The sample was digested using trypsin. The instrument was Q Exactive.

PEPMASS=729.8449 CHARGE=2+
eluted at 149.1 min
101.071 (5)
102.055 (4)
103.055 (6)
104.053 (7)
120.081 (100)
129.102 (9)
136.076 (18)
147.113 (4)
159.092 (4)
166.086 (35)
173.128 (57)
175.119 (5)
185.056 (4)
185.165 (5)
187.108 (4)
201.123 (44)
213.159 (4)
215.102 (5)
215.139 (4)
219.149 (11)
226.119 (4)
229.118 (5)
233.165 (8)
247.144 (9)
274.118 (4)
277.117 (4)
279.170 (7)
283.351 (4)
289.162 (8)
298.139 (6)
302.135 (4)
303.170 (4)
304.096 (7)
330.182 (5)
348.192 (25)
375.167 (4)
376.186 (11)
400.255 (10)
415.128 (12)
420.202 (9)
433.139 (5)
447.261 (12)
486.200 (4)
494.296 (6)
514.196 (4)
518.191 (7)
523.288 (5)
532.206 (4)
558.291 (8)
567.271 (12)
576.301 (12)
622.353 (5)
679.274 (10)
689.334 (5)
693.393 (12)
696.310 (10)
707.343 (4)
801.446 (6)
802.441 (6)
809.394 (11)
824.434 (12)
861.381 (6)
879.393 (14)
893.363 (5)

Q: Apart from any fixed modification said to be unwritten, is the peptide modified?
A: No, nothing to report.

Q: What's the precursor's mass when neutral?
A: 1457.675 Da [(m/z − 1.00728) × 2].

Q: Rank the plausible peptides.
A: TVFVEMGDVDSLF
Probability correct: 99%

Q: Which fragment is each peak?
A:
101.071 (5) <?>
102.055 (4) <imm. E>
103.055 (6) <?>
104.053 (7) <imm. M>
120.081 (100) <imm. F>
129.102 (9) <?>
136.076 (18) <?>
147.113 (4) <?>
159.092 (4) <?>
166.086 (35) <y1+>
173.128 (57) <a2+>
175.119 (5) <?>
185.056 (4) <?>
185.165 (5) <?>
187.108 (4) <internal DV-CO>
201.123 (44) <b2+>
213.159 (4) <?>
215.102 (5) <internal DV>
215.139 (4) <?>
219.149 (11) <internal VF-CO>
226.119 (4) <?>
229.118 (5) <internal VE>
233.165 (8) <?>
247.144 (9) <internal VF>
274.118 (4) <?>
277.117 (4) <?>
279.170 (7) <y2+>
283.351 (4) <?>
289.162 (8) <?>
298.139 (6) <?>
302.135 (4) <internal VDS>
303.170 (4) <?>
304.096 (7) <internal MGD>
330.182 (5) <b3-H2O+>
348.192 (25) <b3+>
375.167 (4) <?>
376.186 (11) <internal FVE>
400.255 (10) <?>
415.128 (12) <?>
420.202 (9) <?>
433.139 (5) <internal EMGD>
447.261 (12) <b4+>
486.200 (4) <?>
494.296 (6) <?>
514.196 (4) <?>
518.191 (7) <?>
523.288 (5) <?>
532.206 (4) <?>
558.291 (8) <b5-H2O+>
567.271 (12) <?>
576.301 (12) <b5+>
622.353 (5) <?>
679.274 (10) <?>
689.334 (5) <b6-H2O+>
693.393 (12) <?>
696.310 (10) <?>
707.343 (4) <b6+>
801.446 (6) <?>
802.441 (6) <?>
809.394 (11) <?>
824.434 (12) <?>
861.381 (6) <b8-H2O+>
879.393 (14) <b8+>
893.363 (5) <?>